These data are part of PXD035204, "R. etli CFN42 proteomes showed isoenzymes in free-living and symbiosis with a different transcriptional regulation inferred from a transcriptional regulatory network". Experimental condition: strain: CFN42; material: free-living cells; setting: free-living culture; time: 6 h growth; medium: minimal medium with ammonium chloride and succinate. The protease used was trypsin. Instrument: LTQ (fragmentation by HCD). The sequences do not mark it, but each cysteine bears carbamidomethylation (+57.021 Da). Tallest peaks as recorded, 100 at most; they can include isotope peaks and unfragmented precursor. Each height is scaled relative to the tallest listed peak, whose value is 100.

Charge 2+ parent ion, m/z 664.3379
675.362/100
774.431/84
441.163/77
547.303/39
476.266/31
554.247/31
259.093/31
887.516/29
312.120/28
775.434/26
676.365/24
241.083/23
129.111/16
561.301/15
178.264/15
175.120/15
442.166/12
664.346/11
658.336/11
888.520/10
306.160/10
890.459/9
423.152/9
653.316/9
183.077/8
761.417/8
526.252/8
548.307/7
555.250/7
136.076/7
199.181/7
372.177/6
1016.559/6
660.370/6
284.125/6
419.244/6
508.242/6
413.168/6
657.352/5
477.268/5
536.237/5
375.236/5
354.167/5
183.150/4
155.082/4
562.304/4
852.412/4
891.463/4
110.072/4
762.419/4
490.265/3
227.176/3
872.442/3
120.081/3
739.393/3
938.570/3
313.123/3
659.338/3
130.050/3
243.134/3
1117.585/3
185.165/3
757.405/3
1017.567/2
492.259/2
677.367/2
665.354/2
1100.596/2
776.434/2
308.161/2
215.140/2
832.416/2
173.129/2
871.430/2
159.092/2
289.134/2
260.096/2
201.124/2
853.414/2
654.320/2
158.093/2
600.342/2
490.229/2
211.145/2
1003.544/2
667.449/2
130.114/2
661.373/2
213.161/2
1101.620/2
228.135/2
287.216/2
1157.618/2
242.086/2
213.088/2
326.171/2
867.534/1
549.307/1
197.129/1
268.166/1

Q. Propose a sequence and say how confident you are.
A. (-17.03)-QAEELVQAGLMR 0.99

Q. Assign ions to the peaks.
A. a2 155.082, y1-NH3 158.093, y1 175.120, b2 183.077, internal LV-CO 185.165, internal LV 213.161, internal EL-CO 215.140, internal VQ 228.135, internal EE-H2O 241.083, internal EE-H2O M+1 242.086, internal EL 243.134, internal EE 259.093, internal EE M+1 260.096, a3 284.125, y2-NH3 289.134, y2 306.160, b3 312.120, b3 M+1 313.123, internal EEL-H2O 354.167, internal EEL 372.177, a4 413.168, y3 419.244, b4-H2O 423.152, b4 441.163, b4 M+1 442.166, y4 476.266, y4 M+1 477.268, a5 526.252, b5-H2O 536.237, y5 547.303, y5 M+1 548.307, y5 M+2 549.307, b5 554.247, b5 M+1 555.250, b6 653.316, b6 M+1 654.320, y6-NH3 658.336, y6-NH3 M+1 659.338, y6 675.362, y6 M+1 676.365, y6 M+2 677.367, y7-NH3 757.405, y7 774.431, y7 M+1 775.434, y7 M+2 776.434, b8 852.412, b8 M+1 853.414, y8 887.516, y8 M+1 888.520, y9 1016.559, y9 M+1 1017.567

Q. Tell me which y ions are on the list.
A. y1, y2, y3, y4, y5, y6, y7, y8 and y9.

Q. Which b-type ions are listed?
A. b2, b3, b4, b5, b6 and b8.